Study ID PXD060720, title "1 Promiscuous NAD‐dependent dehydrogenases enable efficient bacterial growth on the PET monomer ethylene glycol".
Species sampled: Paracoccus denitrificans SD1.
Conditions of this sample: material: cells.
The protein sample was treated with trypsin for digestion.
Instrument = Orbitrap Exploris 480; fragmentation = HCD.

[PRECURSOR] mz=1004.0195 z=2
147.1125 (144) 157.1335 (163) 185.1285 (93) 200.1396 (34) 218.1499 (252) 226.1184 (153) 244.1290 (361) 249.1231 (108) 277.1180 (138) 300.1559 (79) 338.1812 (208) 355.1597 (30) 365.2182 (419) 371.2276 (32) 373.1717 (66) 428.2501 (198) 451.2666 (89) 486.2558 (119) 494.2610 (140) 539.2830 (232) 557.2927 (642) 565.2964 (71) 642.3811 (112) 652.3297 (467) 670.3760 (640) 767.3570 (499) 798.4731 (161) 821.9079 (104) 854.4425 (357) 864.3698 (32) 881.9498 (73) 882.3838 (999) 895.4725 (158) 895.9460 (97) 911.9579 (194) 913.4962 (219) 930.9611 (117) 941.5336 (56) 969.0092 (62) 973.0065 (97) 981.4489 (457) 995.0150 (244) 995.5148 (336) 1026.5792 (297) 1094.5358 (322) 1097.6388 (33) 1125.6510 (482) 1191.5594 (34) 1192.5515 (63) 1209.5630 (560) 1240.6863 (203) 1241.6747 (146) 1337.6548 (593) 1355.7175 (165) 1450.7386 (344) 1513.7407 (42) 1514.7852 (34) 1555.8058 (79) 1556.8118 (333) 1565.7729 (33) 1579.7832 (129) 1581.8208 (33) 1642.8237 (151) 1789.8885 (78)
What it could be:
#1 AIDKEIKDIVN(deam)DSAEFAK	very high, 99%
Monoisotopic mass: 2006.0208 Da
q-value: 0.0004
Organism: Paracoccus denitrificans
Residues the ladder does not order: A1-I2
Fragment ions: 147.1125 [y1], 157.1335 [a2], 185.1285 [b2], 200.1396 [y2-H2O], 218.1499 [y2], 244.1290 [int. DK], 249.1231 [int. EF-CO], 277.1180 [int. EF], 300.1559 [b3], 355.1597 [int. DKE-H2O], 365.2182 [y3], 371.2276 [int. KEI], 373.1717 [int. DKE], 428.2501 [b4], 486.2558 [int. IDKE], 494.2610 [y4], 539.2830 [b5-H2O], 557.2927 [b5], 565.2964 [y5], 642.3811 [a6], 652.3297 [y6], 670.3760 [b6], 767.3570 [y7], 798.4731 [b7], 821.9079 [b15++], 854.4425 [y15++], 864.3698 [y8-H2O], 882.3838 [y8], 911.9579 [y16++], 913.4962 [b8], 930.9611 [b17++], 981.4489 [y9], 995.0150 [prec-H2O++], 995.5148 [prec-H2O++ isotope], 1026.5792 [b9], 1094.5358 [y10], 1125.6510 [b10], 1191.5594 [y11-H2O], 1209.5630 [y11], 1240.6863 [b11], 1337.6548 [y12], 1450.7386 [y13], 1579.7832 [y14], 1642.8237 [b15], 1789.8885 [b16]